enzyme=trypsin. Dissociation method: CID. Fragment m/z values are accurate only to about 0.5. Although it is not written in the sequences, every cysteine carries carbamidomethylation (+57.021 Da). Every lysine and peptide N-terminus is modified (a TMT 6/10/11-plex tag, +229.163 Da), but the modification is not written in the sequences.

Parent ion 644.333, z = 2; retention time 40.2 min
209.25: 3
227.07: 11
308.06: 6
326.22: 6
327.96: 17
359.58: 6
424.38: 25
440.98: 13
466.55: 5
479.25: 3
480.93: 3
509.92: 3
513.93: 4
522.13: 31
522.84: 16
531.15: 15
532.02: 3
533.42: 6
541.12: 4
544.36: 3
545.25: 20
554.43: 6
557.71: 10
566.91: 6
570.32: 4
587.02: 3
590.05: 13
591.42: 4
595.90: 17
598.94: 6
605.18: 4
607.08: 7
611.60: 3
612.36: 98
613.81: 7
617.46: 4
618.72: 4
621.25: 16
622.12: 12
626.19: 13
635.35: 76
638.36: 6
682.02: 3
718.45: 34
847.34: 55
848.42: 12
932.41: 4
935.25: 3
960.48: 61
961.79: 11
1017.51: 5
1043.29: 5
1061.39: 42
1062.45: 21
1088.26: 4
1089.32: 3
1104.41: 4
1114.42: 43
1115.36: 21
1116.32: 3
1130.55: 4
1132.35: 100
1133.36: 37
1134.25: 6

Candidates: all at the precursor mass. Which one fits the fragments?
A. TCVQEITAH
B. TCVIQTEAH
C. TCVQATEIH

It's A: TCVQEITAH. Per candidate, the matched b and y ions number 11 for A, 6 for B and 5 for C.

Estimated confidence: 99%
Fragment ions:
1132.35 → b8+
635.35 → p-H2O++
960.48 → b6+
847.34 → b5+
1114.42 → b8-H2O+
1061.39 → b7+
1133.36 → b8+ 13C
718.45 → b4+
1062.45 → b7+ 13C
327.96 → y3+
590.05 → b3+
440.98 → y4+
848.42 → b5+ 13C
227.07 → y2+
1043.29 → b7-H2O+
1104.41 → a8+
932.41 → a6+
570.32 → y5+
479.25 → y8++